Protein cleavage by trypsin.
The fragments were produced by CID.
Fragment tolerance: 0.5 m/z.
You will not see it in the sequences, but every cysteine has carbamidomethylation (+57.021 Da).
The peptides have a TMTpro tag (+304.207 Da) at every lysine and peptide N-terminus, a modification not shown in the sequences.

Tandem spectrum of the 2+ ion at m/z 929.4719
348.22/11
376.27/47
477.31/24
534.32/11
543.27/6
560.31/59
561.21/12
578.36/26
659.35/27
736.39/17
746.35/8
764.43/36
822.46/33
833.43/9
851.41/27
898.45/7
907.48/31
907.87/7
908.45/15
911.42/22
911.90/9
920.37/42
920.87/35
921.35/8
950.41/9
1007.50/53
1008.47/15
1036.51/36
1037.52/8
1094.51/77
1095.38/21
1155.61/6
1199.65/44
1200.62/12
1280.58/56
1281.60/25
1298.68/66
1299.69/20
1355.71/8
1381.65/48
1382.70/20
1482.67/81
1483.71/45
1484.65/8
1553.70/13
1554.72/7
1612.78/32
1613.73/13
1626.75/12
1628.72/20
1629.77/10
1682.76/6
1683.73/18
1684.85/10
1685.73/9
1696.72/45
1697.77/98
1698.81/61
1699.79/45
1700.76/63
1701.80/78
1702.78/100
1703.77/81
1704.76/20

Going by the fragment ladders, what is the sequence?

The 2+ precursor at m/z 929.4719 corresponds to a neutral mass of 1856.929 Da.

y series | from C-terminus | start H2O + H+ (19.018):
y ion 560.31: +541.29 = a gap that this step does not resolve
y ion 659.35: +99.04 = V
y ion 822.46: +163.11 = Y
y ion 950.41: +127.95 = Q
y ion 1007.50: +57.09 = G
y ion 1094.51: +87.01 = S
y ion 1280.58: +186.07 = W
y ion 1381.65: +101.07 = T
y ion 1482.67: +101.02 = T
MH+ minus the last y ion: 375.27 = A with the terminal +304.21

From the N-terminus, the b series, with one proton (1.007) as its origin:
b1 376.27: +375.26 = A with the terminal +304.21
b2 477.31: +101.04 = T
b3 578.36: +101.05 = T
b4 764.43: +186.07 = W
b5 851.41: +86.98 = S
b6 908.45: +57.04 = G
b7 1036.51: +128.06 = Q
b8 1199.65: +163.14 = Y
b9 1298.68: +99.03 = V
b10 1355.71: +57.03 = G
b ion 1612.78: +257.07 = a mass that would fit A + W, or C(+57.02) + P, or E + Q, or R + T
b ion 1683.73: +70.95 = A
Delta (MH+ - H2O - last b): 156.20 = R

What the steps support is ATTWSGQYVG[gap 257.07]AR; they leave the rest open.

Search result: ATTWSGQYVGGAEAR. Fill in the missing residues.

257.07 = GAE (calculated 257.101)
Whole peptide: calculated 1856.934 Da, measured 1856.929.

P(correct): 0.99
What each peak is: {"y(6)": 560.31, "y(7)": 659.35, "y(8)": 822.46, "y(9)": 950.41, "y(10)": 1007.50, "y(11)": 1094.51, "y(12)": 1280.58, "y(13)": 1381.65, "y(14)": 1482.67, "b(1)": 376.27, "b(2)": 477.31, "b(3)": 578.36, "b(4)": 764.43, "b(5)": 851.41, "b(6)": 908.45, "b(7)": 1036.51, "b(8)": 1199.65, "b(9)": 1298.68, "b(10)": 1355.71, "b(13)": 1612.78, "b(14)": 1683.73, "y(6)-NH3": 543.27, "b(4)-H2O": 746.35, "b(5)-H2O": 833.43, "a(1)": 348.22, "a(4)": 736.39, "precursor-H2O^2": 920.37, "y(6) M+1": 561.21, "y(10) M+1": 1008.47, "b(7) M+1": 1037.52, "y(11) M+1": 1095.38, "b(8) M+1": 1200.62, "b(9) M+1": 1299.69, "y(13) M+1": 1382.70, "b(13) M+1": 1613.73, "b(14) M+1": 1684.85}